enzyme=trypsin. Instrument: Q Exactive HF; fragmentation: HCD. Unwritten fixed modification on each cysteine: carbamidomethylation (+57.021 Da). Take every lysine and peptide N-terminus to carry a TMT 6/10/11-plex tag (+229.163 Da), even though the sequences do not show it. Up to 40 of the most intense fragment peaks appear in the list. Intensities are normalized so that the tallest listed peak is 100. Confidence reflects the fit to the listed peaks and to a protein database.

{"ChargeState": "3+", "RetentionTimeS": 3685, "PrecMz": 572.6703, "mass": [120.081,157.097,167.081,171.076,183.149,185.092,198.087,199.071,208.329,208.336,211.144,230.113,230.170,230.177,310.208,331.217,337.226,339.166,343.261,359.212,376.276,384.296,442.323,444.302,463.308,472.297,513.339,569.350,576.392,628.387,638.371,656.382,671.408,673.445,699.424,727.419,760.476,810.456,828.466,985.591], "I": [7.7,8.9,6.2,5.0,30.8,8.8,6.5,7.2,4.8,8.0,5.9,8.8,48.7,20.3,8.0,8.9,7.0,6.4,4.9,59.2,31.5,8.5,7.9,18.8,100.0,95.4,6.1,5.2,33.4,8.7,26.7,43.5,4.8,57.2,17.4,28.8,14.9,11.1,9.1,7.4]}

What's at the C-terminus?
The residue is lysine (K).

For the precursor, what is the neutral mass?
M = (m/z − 1.00728) × 3 = 1714.989 Da.

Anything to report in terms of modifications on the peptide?
No, none.

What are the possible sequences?
EIPSATQSPISK (almost certain)

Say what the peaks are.
* 157.097 = internal PS-CO
* 167.081 = internal PS-H2O
* 183.149 = internal IP-CO
* 185.092 = internal PS
* 211.144 = internal IP
* 230.113 = internal TQ
* 230.170 = whole tag
* 331.217 = a1
* 337.226 = y4++
* 359.212 = b1
* 376.276 = y1
* 444.302 = a2
* 463.308 = y2
* 472.297 = b2
* 569.350 = b3
* 576.392 = y3
* 628.387 = a4
* 638.371 = b4-H2O
* 656.382 = b4
* 673.445 = y4
* 699.424 = a5
* 727.419 = b5
* 760.476 = y5
* 810.456 = b6-H2O
* 828.466 = b6

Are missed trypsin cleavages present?
It has none.

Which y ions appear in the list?
y1, y2, y3, y4 and y5.